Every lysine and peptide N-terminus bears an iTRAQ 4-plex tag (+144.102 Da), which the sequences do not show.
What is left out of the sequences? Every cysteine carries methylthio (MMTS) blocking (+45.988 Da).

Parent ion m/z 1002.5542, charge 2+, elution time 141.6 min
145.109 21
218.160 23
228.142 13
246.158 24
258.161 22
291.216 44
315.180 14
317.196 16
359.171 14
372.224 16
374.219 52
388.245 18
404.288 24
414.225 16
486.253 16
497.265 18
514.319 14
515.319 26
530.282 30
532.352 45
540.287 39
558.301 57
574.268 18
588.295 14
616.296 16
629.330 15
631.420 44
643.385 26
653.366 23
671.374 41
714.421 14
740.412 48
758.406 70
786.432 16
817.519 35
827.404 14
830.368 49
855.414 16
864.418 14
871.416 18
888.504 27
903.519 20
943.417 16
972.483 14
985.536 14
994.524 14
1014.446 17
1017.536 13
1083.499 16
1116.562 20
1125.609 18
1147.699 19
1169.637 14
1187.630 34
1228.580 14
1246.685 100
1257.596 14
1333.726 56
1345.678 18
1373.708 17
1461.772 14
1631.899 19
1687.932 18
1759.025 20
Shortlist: {"TAGPSLSPFNAWVQLK": 0.99}
Mods: only the fixed ones
Chemical formula: C88[13C]6H146N22[15N]2O24
Error: -7.2 ppm
Backbone bonds with an ion: 11 of 15
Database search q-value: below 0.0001
Protein's organism: Acidithiobacillus ferrooxidans
Measured neutral mass: 2003.094 Da
Ions assigned: 1246.685 -> y9; 758.406 -> b7; 558.301 -> b5; 1333.726 -> y10; 374.219 -> b3; 740.412 -> b7-H2O; 532.352 -> y3; 631.420 -> y4; 291.216 -> y1; 671.374 -> b6; 540.287 -> b5-H2O; 817.519 -> y5; 1187.630 -> b11; 246.158 -> b1; 653.366 -> b6-H2O; 218.160 -> a1; 145.109 -> cleaved tag; 1116.562 -> b10; 1687.932 -> y14; 1373.708 -> b12; 317.196 -> b2; 629.330 -> internal-PSLSPF; 359.171 -> internal-PFN

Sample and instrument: The biological material was derived from Acidithiobacillus ferrooxidans ATCC 53993. Protease used: trypsin. Measured on TripleTOF 5600.